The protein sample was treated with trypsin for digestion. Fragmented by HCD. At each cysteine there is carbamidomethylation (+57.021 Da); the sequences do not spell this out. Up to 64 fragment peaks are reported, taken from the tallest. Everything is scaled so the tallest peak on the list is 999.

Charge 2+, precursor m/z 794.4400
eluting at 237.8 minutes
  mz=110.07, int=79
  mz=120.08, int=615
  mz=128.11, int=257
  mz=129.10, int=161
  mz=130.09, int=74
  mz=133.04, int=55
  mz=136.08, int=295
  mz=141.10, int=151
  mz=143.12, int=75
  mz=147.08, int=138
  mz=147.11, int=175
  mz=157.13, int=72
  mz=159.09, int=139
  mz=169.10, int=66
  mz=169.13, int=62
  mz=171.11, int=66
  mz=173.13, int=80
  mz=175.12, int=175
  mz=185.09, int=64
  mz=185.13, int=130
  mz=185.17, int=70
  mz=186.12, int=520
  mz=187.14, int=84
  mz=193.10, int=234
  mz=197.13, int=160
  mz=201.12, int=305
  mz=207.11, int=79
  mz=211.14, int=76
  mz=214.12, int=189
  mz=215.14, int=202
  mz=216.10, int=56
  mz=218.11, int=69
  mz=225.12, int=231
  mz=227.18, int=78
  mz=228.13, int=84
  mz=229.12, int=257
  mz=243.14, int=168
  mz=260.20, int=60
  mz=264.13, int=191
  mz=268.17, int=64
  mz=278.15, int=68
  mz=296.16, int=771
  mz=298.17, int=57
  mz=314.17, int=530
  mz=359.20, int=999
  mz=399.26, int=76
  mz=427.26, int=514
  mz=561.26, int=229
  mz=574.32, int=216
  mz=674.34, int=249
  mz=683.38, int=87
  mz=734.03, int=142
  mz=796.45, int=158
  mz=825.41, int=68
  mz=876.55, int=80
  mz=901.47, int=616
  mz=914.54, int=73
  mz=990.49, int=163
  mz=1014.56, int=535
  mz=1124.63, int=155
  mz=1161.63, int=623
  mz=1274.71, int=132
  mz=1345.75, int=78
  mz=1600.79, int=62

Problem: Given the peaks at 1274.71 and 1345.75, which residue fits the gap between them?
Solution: They sit 71.04 apart, and that matches alanine (A) (residue mass 71.04).

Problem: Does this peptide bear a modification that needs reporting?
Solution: Yes. Modification list: acetylation on the N-terminus.

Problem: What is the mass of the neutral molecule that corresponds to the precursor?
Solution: Subtract 1.00728 from the m/z and multiply the result by 2: 1586.865 Da.

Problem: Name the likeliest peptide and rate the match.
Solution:
* (ac)-LSALFINLISDPSR (99%)

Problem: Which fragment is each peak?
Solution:
175.12: y(1)+ +R
359.20: y(3)+ +PS
561.26: y(5)+ +SD
674.34: y(6)+ +I
901.47: y(8)+ +NL
1014.56: y(9)+ +I
1161.63: y(10)+ +F
1274.71: y(11)+ +L
1345.75: y(12)+ +A
243.14: b(2)+ +(ac)-LS
314.17: b(3)+ +A
427.26: b(4)+ +L
574.32: b(5)+ +F
914.54: b(8)+ +INL
225.12: b(2)-H2O+
296.16: b(3)-H2O+
128.11: a(1)+
215.14: a(2)+
399.26: a(4)+
157.13: AL-CO internal
173.13: IS-CO internal
185.09: PS internal
185.13: AL internal
201.12: IS internal
227.18: LI internal
228.13: IN internal
120.08: Imm-F